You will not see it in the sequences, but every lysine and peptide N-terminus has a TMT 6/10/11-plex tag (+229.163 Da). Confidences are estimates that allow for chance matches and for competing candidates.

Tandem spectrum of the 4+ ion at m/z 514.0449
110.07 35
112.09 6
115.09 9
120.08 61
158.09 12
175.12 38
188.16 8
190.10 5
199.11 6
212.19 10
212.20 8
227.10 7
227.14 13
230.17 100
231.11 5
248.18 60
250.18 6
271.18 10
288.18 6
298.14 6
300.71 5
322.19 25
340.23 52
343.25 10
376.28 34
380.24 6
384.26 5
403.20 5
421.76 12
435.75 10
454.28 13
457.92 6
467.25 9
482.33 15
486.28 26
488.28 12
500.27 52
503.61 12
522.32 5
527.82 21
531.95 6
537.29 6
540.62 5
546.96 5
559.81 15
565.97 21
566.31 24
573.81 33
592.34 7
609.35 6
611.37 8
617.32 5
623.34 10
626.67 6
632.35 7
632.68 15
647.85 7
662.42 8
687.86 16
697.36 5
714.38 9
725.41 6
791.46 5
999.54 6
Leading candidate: LRENQEFVEFRK
Reliability: secure
PTMs: only the fixed ones; Formula: C87[13C]8H151N23[15N]2O25; Monoisotopic mass: 2052.1522 Da; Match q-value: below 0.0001; Order not shown by the fragments: E3-Q5, F10-R11
Ions assigned:
110.07 35 ?
112.09 6 imm. R-NH3
115.09 9 ?
120.08 61 imm. F
158.09 12 ?
175.12 38 ?
188.16 8 ?
190.10 5 ?
199.11 6 ?
212.19 10 ?
212.20 8 ?
227.10 7 ?
227.14 13 ?
230.17 100 cleaved tag
231.11 5 ?
248.18 60 ?
250.18 6 b2++
271.18 10 ?
288.18 6 ?
298.14 6 ?
300.71 5 ?
322.19 25 ?
340.23 52 y3++
343.25 10 b1
376.28 34 y1
380.24 6 ?
384.26 5 ?
403.20 5 ?
421.76 12 ?
435.75 10 b5++
454.28 13 y5++
457.92 6 ?
467.25 9 ?
482.33 15 b2-NH3
486.28 26 ?
488.28 12 ?
500.27 52 b6++
503.61 12 ?
522.32 5 ?
527.82 21 y6++
531.95 6 ?
537.29 6 ?
540.62 5 ?
546.96 5 ?
559.81 15 ?
565.97 21 ?
566.31 24 ?
573.81 33 b7++
592.34 7 y7++
609.35 6 ?
611.37 8 b3-NH3
617.32 5 ?
623.34 10 b8++
626.67 6 ?
632.35 7 ?
632.68 15 ?
647.85 7 y8-NH3++
662.42 8 y3-NH3
687.86 16 b9++
697.36 5 ?
714.38 9 ?
725.41 6 b4-NH3
791.46 5 y4-NH3
999.54 6 b6

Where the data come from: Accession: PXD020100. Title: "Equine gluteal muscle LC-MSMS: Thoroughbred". The sample comes from Equus caballus. Sample details: strain: Thoroughbred; material: gluteus medius muscle; mixed groups: 5 RER-susceptible and 5 control horses in one TMT11 multiplex. The digest was prepared with trypsin. The mass spectrometer was Q Exactive HF.